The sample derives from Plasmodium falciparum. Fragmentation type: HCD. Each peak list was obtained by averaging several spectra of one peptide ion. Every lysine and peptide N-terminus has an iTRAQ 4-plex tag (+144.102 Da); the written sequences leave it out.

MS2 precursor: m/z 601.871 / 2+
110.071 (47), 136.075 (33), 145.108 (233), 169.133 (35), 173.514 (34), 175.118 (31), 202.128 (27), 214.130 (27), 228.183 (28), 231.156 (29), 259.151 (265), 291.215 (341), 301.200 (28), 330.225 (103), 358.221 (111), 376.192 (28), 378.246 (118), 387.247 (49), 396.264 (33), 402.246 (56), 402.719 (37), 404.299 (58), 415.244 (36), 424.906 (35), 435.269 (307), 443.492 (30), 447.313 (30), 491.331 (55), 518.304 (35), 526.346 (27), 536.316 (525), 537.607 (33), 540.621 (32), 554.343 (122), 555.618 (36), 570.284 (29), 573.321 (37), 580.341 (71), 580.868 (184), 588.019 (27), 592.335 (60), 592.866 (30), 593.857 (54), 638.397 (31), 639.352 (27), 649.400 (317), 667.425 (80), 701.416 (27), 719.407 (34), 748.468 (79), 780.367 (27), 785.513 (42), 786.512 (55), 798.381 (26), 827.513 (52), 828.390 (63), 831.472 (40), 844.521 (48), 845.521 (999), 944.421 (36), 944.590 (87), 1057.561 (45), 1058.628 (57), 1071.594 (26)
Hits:
1. NVPVITGSK 99%
Mods: only the fixed ones; Bonds covered: 8 of 8; Order not shown by the fragments: none
Fragment annotation: 291.22 = y1; 378.25 = y2; 435.27 = y3; 536.32 = y4; 649.40 = y5; 748.47 = y6; 845.52 = y7; 944.59 = y8; 259.15 = b1; 358.22 = b2; 554.34 = b4; 667.43 = b5; 518.30 = y4-H2O; 827.51 = y7-H2O; 231.16 = a1; 330.23 = a2; 526.35 = a4; 592.87 = prec-H2O^2; 145.11 = intact tag